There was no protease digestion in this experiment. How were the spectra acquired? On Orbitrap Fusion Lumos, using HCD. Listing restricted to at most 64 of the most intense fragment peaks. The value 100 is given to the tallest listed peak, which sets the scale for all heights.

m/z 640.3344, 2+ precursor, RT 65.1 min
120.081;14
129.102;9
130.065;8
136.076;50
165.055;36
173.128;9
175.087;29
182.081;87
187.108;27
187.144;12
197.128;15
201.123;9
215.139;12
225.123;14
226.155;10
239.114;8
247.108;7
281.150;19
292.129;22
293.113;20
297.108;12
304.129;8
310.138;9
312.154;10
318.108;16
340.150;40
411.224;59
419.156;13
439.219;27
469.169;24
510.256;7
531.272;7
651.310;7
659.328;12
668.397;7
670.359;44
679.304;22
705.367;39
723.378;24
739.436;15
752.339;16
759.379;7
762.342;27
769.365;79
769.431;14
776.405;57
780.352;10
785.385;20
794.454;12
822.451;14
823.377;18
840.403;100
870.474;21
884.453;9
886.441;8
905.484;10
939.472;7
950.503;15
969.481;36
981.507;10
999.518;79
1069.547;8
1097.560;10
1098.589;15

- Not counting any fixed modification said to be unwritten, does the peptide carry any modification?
  No reportable modification.

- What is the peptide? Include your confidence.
  1. LTDPKLAMEVY, very high, 99%

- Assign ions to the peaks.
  {"182.081": "y1", "281.150": "y2", "950.503": "y8", "215.139": "b2", "668.397": "b6", "739.436": "b7", "870.474": "b8", "999.518": "b9", "1098.589": "b10", "197.128": "b2-H2O", "312.154": "b3-H2O", "981.507": "b9-H2O", "187.144": "a2", "670.359": "int. PKLAME", "136.076": "immonium Y"}

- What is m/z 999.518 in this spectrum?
  For m/z 999.518, the assignment is b9: the first 9 residues (LTDPKLAME), charge 1+.

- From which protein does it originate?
  Flavin-containing monooxygenase 3 (FMO3, P31513), residues 452 to 462.

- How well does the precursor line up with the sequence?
  The calculated m/z comes out at 640.3338, for an error of +1.0 ppm.